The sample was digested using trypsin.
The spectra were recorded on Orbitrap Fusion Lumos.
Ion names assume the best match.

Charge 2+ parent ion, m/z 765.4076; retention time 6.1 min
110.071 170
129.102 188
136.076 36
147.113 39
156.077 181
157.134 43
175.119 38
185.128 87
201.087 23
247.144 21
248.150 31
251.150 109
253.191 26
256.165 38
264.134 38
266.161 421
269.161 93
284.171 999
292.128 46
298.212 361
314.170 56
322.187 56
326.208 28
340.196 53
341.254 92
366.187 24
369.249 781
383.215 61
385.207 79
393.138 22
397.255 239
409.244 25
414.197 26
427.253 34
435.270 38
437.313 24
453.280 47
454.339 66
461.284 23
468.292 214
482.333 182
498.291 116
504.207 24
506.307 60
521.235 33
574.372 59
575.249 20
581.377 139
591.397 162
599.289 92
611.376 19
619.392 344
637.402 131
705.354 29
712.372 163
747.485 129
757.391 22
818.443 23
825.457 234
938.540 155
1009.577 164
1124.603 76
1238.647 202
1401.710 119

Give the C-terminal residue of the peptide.
The residue is arginine (R).

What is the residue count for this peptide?
Length: 13 residues.

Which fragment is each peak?
* 175.119 = y1
* 383.215 = y3
* 599.289 = y5
* 712.372 = y6
* 825.457 = y7
* 938.540 = y8
* 1009.577 = y9
* 1124.603 = y10
* 1238.647 = y11
* 1401.710 = y12
* 521.235 = b4
* 705.354 = b6
* 818.443 = b7
* 366.187 = y3-17
* 504.207 = b4-17
* 575.249 = b5-17
* 298.212 = ALI internal
* 393.138 = YND internal
* 414.197 = NDAL internal
* 110.071 = immonium H
* 136.076 = immonium Y

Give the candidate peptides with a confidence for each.
* KYNDALIISEHAR [almost certain]

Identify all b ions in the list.
b4, b6 and b7.

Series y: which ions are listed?
y1, y3, y5, y6, y7, y8, y9, y10, y11 and y12.

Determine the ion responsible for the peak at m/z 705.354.
The peak at m/z 705.354 comes from b6, that is, the first 6 residues (KYNDAL), charge 1+.

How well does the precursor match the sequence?
Calculated m/z 765.4072 implies an error of +0.6 ppm.